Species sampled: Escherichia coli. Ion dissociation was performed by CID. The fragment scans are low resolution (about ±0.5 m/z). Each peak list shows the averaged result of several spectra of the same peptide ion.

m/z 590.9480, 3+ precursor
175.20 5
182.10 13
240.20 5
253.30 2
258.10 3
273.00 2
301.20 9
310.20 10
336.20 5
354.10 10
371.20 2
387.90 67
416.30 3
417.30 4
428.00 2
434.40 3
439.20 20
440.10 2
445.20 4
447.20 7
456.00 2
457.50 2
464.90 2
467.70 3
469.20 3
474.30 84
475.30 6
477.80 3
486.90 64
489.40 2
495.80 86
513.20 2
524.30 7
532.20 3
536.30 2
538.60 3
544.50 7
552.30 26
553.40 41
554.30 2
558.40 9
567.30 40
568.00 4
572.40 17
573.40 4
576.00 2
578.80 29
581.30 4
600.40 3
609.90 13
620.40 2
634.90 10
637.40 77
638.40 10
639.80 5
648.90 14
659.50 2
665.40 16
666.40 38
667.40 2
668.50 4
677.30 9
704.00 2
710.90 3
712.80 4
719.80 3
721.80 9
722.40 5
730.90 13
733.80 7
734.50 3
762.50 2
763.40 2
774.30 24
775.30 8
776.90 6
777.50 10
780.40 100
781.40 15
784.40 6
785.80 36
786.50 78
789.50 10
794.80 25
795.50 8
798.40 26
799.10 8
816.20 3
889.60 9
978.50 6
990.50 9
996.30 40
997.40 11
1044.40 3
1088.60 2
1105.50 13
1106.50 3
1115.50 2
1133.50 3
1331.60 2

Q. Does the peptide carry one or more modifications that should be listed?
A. Yes, it bears cyclisation to pyroglutamate on Q1.

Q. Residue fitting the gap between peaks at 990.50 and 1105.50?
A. The match is aspartate (D): gap 115.00, residue mass 115.03.

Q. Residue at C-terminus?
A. Arginine, symbol R.

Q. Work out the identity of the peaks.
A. 495.80 [y8++], 474.30 [y4+], 637.40 [y5+], 387.90 [y6++], 553.40 [y9++], 666.40 [b6+ or y11++], 794.80 [y13++], 774.30 [y6+], 1105.50 [y9+], 609.90 [y10++], 730.90 [y12++], 990.50 [y8+], 775.30 [y6+ 13C], 799.10 [b14++], 475.30 [y4+ 13C], 175.20 [y1+], 568.00 [b10++], 445.20 [y7++], 417.30 [y3+], 1106.50 [y9+ 13C], 734.50 [b13++], 1331.60 [y11+], 763.40 [b7-H2O+]

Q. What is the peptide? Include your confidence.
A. Q[-17.0265]AQEILDTDHYGLER
Match confidence: very strong, 99%

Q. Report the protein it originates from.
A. Lon protease (lon, P0A9M0), residues 315 to 329.

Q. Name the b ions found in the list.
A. b10, b13 and b14.

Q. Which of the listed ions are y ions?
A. y1, y3, y4, y5, y6, y7, y8, y9, y10, y11, y12 and y13.

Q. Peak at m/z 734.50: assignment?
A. Identity of m/z 734.50: b13++ - the first 13 residues (QAQEILDTDHYGL), charge 2+.